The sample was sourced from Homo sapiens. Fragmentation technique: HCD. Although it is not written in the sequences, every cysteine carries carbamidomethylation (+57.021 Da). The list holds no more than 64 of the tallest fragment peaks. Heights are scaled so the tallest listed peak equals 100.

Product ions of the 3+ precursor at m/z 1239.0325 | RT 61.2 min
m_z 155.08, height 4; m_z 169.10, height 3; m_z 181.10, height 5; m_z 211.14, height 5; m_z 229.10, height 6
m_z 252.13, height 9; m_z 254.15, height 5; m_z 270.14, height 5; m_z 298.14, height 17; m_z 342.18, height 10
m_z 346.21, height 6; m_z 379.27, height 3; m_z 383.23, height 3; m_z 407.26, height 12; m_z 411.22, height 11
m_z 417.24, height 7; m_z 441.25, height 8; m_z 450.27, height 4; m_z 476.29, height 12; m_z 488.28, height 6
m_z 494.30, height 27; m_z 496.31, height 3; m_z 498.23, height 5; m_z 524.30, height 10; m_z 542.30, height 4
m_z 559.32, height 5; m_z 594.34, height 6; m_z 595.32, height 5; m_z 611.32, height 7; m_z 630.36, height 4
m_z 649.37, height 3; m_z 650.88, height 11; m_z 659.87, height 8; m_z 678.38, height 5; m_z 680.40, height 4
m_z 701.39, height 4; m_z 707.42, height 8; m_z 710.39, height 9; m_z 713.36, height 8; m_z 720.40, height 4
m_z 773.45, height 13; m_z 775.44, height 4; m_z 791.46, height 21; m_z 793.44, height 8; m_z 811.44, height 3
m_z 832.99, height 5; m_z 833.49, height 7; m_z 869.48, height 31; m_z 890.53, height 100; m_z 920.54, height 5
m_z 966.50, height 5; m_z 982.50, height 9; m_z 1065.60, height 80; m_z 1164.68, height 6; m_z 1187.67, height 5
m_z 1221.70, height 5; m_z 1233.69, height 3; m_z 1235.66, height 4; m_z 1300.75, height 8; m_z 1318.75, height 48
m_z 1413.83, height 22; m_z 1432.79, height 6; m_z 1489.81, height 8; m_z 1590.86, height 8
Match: [+42.0106]-LGPVSPSLVPAEILPTAPMLVTGNPGVPVPAAAAAAAQK
Probability correct: 90%
Could also be: -
Modifications: acetylation on the N-terminus
Molecular formula: C169H280N42O49S
Theoretical neutral mass: 3714.0430 Da
Backbone bonds with an ion: 15 of 38
Protein match: Muscleblind-like protein 1 (MBNL1, Q9NR56)
Taxon: Homo sapiens
Measured neutral mass: 3714.076 Da
What each peak is:
int(PTA-H2O): 252.13
int(GPV): 254.15
int(PTA): 270.14
int(PAE): 298.14
int(PML): 342.18
y3: 346.21
int(LPTA): 383.23
int(PAEI): 411.22
y4: 417.24
int(PMLV): 441.25
int(PGVPV): 450.27
y5: 488.28
int(PSLVP): 494.30
int(PTAPM): 498.23
int(PMLVT): 542.30
y6: 559.32
int(PTAPML): 611.32
y7: 630.36
y15^2+: 659.87
y8: 701.39
b8-H2O: 775.44
b8: 793.44
y10: 869.48
y12: 1065.60
y13: 1164.68
y14: 1221.70
y15: 1318.75
y16: 1432.79
y17: 1489.81
y18: 1590.86